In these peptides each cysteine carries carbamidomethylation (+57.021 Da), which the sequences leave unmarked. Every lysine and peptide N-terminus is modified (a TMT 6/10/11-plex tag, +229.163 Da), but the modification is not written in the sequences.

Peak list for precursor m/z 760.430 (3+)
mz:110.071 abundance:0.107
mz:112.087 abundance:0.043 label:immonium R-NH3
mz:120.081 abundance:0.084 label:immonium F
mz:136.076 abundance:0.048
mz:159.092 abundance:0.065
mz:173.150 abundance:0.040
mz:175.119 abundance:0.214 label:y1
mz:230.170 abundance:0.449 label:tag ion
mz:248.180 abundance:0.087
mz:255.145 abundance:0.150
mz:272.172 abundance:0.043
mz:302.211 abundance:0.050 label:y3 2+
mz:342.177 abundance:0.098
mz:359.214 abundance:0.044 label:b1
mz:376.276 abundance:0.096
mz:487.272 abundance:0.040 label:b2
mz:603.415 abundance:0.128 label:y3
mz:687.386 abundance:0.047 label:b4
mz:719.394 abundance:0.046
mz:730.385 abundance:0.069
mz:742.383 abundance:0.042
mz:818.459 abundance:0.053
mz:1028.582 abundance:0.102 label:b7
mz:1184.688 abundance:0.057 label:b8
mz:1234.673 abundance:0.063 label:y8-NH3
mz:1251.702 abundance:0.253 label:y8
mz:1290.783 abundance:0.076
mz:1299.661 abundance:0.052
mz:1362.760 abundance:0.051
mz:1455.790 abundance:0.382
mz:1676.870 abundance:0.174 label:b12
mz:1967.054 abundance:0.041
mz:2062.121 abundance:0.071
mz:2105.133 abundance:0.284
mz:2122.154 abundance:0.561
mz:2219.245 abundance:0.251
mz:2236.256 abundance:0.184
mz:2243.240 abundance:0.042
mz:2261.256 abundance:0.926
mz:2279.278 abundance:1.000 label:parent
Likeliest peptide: EQLSLLDRFTEDAKR
How sure: very strong, 99%
Modified residues: only the fixed ones
Theoretical neutral mass: 2278.2687 Da
Explained intensity: 42%
Bond coverage: 7 of 14
Source protein: Alpha-1-antichymotrypsin (SERPINA3, P01011)
Position in protein: 145-159
Species: Homo sapiens

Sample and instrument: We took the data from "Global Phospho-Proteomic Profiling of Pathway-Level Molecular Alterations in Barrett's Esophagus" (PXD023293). Sample source (organism): Homo sapiens. Experimental condition: material: esophageal biopsy; multiplexed: Barrett's esophagus, paired adjacent normal and non-Barrett's control biopsies. Protein digestion was performed with trypsin. Spectra were acquired on Q Exactive HF-X. The peak lists were processed by MaxQuant, which moves fragments of known charge to their 1+ m/z.